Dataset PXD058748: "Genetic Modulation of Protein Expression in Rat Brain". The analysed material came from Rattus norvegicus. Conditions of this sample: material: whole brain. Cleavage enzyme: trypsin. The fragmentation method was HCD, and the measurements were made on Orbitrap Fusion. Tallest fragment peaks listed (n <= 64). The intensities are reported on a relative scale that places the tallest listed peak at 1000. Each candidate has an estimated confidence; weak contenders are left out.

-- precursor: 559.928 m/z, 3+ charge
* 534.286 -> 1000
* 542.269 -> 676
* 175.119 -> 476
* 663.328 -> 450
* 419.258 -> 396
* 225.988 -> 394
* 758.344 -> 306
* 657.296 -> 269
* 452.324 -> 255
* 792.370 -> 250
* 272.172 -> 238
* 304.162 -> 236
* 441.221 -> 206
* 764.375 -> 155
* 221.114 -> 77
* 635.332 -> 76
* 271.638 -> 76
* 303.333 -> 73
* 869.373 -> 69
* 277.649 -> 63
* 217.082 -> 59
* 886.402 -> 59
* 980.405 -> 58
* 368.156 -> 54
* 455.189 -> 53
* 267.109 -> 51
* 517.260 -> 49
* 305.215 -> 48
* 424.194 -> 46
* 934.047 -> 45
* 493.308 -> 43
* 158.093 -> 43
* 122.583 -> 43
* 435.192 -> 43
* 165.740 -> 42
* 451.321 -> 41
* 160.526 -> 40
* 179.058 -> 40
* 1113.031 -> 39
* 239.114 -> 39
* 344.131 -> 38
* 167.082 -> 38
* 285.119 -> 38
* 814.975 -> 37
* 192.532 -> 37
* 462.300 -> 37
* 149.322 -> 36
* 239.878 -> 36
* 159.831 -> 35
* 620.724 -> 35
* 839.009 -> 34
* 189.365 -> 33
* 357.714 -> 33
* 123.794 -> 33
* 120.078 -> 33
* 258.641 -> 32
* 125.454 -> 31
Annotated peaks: 175.119 (y1 +R), 304.162 (y2 +E), 441.221 (y3 +H), 221.114 (y3²⁺), 542.269 (y4 +T), 271.638 (y4²⁺), 657.296 (y5 +D), 758.344 (y6 +T), 886.402 (y7 +Q), 419.258 (b1 +[+304.2071]-N), 534.286 (b2 +D), 663.328 (b3 +E), 792.370 (b4 +E), 158.093 (y1-NH3), 424.194 (y3-NH3), 869.373 (y7-NH3), 435.192 (y7-NH3²⁺), 517.260 (b2-NH3), 635.332 (a3), 764.375 (a4), 217.082 (int TD), 239.114 (int TH), 267.109 (int HE), 368.156 (int THE), 455.189 (int TDTH), 305.215 (tag ion)
Interpretation: [+304.2071]-NDEEQTDTHER
How sure: 99%
Close rivals: nothing close
Modified residues: a TMTpro tag on the N-terminus
Elemental formula: C60[13C]7H105N19[15N]2O29
Monoisotopic mass: 1676.7563 Da
Bond coverage: 10 of 10
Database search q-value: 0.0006
Order not shown by the fragments: none